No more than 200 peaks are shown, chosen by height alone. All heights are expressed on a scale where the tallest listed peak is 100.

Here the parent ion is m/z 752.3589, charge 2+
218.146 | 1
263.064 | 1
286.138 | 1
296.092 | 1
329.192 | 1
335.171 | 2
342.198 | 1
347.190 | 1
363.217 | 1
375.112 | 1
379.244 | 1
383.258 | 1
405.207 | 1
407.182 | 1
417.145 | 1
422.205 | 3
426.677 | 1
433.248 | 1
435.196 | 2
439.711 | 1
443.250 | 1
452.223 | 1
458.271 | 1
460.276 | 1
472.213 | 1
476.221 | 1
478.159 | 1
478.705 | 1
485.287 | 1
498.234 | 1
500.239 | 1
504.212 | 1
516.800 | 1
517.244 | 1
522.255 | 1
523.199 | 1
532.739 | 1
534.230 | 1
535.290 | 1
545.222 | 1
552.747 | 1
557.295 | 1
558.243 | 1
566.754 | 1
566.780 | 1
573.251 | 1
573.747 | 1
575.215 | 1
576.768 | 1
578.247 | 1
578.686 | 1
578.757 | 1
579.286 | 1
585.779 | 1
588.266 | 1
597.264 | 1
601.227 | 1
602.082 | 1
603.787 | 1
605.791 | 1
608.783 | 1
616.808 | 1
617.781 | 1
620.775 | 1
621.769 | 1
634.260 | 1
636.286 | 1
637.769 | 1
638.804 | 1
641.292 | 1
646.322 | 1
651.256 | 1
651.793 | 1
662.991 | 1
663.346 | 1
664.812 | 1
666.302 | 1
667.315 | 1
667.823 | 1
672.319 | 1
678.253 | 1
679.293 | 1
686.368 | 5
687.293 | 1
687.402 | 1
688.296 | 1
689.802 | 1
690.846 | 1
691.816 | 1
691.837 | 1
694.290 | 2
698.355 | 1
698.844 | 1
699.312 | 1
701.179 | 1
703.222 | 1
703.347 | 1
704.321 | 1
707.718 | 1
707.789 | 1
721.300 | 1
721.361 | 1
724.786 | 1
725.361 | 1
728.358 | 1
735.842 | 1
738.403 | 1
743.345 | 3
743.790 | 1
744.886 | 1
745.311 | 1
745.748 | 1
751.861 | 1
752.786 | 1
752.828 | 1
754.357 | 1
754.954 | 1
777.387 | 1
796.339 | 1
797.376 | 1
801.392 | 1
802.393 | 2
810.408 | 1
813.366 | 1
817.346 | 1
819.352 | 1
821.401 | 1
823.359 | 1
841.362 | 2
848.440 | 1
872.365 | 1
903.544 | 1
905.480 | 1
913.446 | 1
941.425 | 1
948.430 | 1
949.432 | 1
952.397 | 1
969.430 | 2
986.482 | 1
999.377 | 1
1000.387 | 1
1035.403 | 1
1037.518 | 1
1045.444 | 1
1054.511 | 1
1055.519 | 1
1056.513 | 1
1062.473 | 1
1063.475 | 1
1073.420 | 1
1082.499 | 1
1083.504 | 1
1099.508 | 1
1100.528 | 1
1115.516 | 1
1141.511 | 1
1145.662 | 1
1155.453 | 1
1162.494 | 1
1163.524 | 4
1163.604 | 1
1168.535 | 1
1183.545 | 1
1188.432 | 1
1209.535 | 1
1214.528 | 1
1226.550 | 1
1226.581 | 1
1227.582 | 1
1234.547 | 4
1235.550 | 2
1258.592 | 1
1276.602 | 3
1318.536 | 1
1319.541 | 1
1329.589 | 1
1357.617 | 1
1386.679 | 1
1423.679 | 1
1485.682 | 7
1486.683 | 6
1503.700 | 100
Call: RYDC(cam)VFQLSGMK
ID confidence: 0.90
Modified residues: carbamidomethylation on C4; Chemical formula: C65H102N18O19S2; Calculated mass: 1502.7010 Da; Precursor mass error: +1.5 ppm; Explained intensity: 56%; Bond coverage: 8 of 11; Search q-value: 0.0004; Measured neutral mass: 1502.703 Da; Residues whose order the peaks leave open: R1-D3, C4-V5
Fragment annotation:
335.171: y3
422.205: y4
535.290: y5
663.346: y6
810.408: y7
435.196: b3
694.290: b5
841.362: b6
969.430: b7
1082.499: b8
1226.550: b10
1357.617: b11
679.293: b11²⁺
646.322: y6-NH3
1329.589: y11-H2O
823.359: b6-H2O
952.397: b7-NH3
532.739: b8-H2O²⁺
576.768: b9-NH3²⁺
1209.535: b10-NH3
666.302: a5
813.366: a6
941.425: a7
1054.511: a8
743.345: precursor-H2O²⁺
1503.700: precursor
1055.519: a8+i
1083.504: b8+i
Further peaks fit a co-eluting peptide: DLLTNM(ox)DPEIEAK/2 at m/z 752.86, with b3 342.198, y3 347.190, b4 443.250, y4 460.276, y6 686.368, b6 704.321, y7 801.392, b7 819.352, y8 948.430, b9 1045.444, y9 1062.473, y10 1163.524, y11 1276.602

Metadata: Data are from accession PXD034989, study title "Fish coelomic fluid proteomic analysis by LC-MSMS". Proteins were subjected to digestion with trypsin. Measured on timsTOF Pro.